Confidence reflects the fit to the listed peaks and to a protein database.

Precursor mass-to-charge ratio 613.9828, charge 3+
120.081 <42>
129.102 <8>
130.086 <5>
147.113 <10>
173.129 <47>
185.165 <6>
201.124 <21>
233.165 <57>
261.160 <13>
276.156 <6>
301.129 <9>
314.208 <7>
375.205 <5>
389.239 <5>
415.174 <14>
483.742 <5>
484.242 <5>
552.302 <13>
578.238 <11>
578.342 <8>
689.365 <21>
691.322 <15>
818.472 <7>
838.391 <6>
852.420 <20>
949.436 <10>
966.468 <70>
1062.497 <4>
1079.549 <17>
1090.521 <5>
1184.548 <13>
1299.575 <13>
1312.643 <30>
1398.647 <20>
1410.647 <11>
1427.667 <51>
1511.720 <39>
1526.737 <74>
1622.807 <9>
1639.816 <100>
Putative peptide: SLLVDANYRDDQFRK
Match probability: 90%
Competing matches: nothing close
Modifications: none
Molecular formula: C80H126N24O26
Matched intensity: 51%
Bond coverage: 6 of 14
Source protein: Nesprin-1-like isoform X1 (LOC113497210, A0A7E5VVT2)
Species: Trichoplusia ni
Stretches of unproven order: S1-L2, A6-D11, Q12-R14
Peak annotations: 120.081 -> Imm-F; 129.102 -> y1-H2O; 130.086 -> y1-NH3; 147.113 -> y1; 173.129 -> a2; 201.124 -> b2; 314.208 -> b3; 578.342 -> y4; 1312.643 -> y10; 1410.647 -> y11-NH3; 1427.667 -> y11; 1526.737 -> y12; 1622.807 -> y13-NH3; 1639.816 -> y13

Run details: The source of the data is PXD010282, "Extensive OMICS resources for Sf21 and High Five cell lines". The study's record names Spodoptera frugiperda and Trichoplusia ni. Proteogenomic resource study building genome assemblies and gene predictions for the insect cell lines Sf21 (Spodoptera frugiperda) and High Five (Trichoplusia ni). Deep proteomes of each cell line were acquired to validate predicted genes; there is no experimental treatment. Conditions of this sample: strain: High Five; material: cells; extract: tryptic peptides, high pH reversed-phase prefractionated; method: MaxQuant Andromeda peak list, HCD FTMS. Cleavage enzyme: trypsin. These are deconvoluted peaks, so an ion of higher charge, the precursor included, can appear at its 1+ m/z.